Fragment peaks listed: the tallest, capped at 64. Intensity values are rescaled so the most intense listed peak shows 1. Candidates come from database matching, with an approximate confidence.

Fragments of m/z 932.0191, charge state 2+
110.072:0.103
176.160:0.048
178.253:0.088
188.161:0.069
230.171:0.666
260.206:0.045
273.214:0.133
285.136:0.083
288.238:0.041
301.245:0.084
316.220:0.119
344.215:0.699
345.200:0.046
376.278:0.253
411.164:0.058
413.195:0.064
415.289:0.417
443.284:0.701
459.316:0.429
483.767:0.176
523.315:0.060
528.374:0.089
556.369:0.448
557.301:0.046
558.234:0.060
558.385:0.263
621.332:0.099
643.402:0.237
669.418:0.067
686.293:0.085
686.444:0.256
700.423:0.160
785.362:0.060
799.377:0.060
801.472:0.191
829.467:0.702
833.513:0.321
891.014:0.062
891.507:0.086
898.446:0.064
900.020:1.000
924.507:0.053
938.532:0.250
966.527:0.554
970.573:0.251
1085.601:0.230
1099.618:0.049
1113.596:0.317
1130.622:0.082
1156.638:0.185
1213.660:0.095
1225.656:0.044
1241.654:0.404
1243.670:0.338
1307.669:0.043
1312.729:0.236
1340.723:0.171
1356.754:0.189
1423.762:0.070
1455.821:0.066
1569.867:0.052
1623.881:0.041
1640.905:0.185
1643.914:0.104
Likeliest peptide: (+229.16)-NVISGEHFQVM(+15.99)K(+229.16)
Probability: 99%
Lower-ranked matches: none close
Mods: a TMT 6/10/11-plex tag on the N-terminus, oxidation on M11 and a TMT 6/10/11-plex tag on K12
Error: +5.9 ppm
Explained intensity: 87%
Bond coverage: 11 of 11
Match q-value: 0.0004
From protein: Adenosylhomocysteinase (ahcY, B8G010)
Position in protein: 285-296
Species: Desulfitobacterium hafniense
Residues whose order the peaks leave open: none
Assignments:
110.072 immonium H
230.171 tag ion
285.136 HF internal
316.220 a1
344.215 b1
376.278 y1
411.164 SGEH internal
413.195 HFQ internal
415.289 a2
443.284 b2
459.316 y2-CH4SO
483.767 b7^2+
523.315 y2
528.374 a3
556.369 b3
557.301 b8^2+
558.385 y3-CH4SO
621.332 b9^2+
643.402 b4
686.444 y4-CH4SO
700.423 b5
801.472 a6
829.467 b6
833.513 y5-CH4SO
900.020 parent-CH4SO^2+
938.532 a7
966.527 b7
970.573 y6-CH4SO
1085.601 a8
1099.618 y7-CH4SO
1113.596 b8
1156.638 y8-CH4SO
1213.660 a9
1241.654 b9
1243.670 y9-CH4SO
1307.669 y9
1312.729 a10
1340.723 b10
1356.754 y10-CH4SO
1423.762 b11-CH4SO
1455.821 y11-CH4SO

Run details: Sample from Desulfitobacterium hafniense DCB-2. Recorded for this sample: strain: DCB-2; material: cells; extract: OFF-Gel peptide fraction; fraction: 09. Digested with trypsin. Instrument: Orbitrap Fusion Lumos, HCD.